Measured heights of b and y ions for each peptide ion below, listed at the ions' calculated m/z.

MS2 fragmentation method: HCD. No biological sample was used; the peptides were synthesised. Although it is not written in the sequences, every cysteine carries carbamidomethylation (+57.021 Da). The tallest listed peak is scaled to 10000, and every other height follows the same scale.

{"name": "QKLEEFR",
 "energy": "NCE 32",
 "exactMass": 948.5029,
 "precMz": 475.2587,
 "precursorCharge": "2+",
 "mz": [175.119, 257.161, 322.187, 347.182, 370.245, 411.229, 451.230, 580.273, 628.330, 693.357, 775.398, 821.452],
 "intensity": [1057, 77, 3862, 71, 266, 771, 2554, 4875, 18, 10000, 70, 458],
 "assignment": ["y1", "b2", "y2", "y5^2", "b3", "y6^2", "y3", "y4", "b5", "y5", "b6", "y6"]}

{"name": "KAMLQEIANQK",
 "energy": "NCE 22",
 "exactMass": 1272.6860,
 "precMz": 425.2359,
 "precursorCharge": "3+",
 "mz": [147.113, 195.111, 230.629, 275.171, 286.665, 287.171, 331.180, 351.186, 389.214, 444.264, 460.251, 564.298, 572.323, 573.336, 701.365, 702.378, 814.449],
 "intensity": [1136, 278, 292, 711, 1373, 1398, 1236, 1018, 1886, 3828, 10000, 273, 1693, 4429, 5747, 5205, 281],
 "assignment": ["y1", "y3^2", "y4^2", "y2", "b5^2", "y5^2", "b3", "b6^2", "y3", "b4", "y4", "b10^2", "b5", "y5", "b6", "y6", "b7"]}

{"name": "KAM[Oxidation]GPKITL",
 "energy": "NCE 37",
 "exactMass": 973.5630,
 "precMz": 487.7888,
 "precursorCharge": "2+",
 "mz": [132.102, 200.139, 233.150, 315.176, 346.234, 347.175, 371.718, 404.196, 422.241, 501.249, 571.381, 628.403, 629.344, 742.428, 775.438, 843.476, 846.475],
 "intensity": [2751, 811, 10000, 469, 143, 1300, 1243, 1328, 648, 1648, 631, 674, 5327, 1230, 538, 186, 640],
 "assignment": ["y1", "b2", "y2", "b6^2", "y3", "b3", "b7^2", "b4", "b8^2", "b5", "y5", "y6", "b6", "b7", "y7", "b8", "y8"]}

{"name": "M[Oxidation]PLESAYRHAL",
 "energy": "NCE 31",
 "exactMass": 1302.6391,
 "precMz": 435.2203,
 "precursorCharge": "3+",
 "mz": [132.102, 203.139, 245.095, 330.185, 340.198, 358.180, 365.703, 409.219, 473.741, 482.731, 496.299, 530.283, 551.261, 578.809, 659.362, 730.399, 817.432, 946.474, 964.456, 1059.558],
 "intensity": [4814, 3479, 964, 1015, 2324, 620, 1475, 5361, 4902, 1810, 2301, 2979, 510, 2773, 5386, 2969, 10000, 8281, 269, 2651],
 "assignment": ["y1", "y2", "b2", "y5^2", "y3", "b3", "y6^2", "y7^2", "y8^2", "b8^2", "y4", "y9^2", "b9^2", "y10^2", "y5", "y6", "y7", "y8", "b8", "y9"]}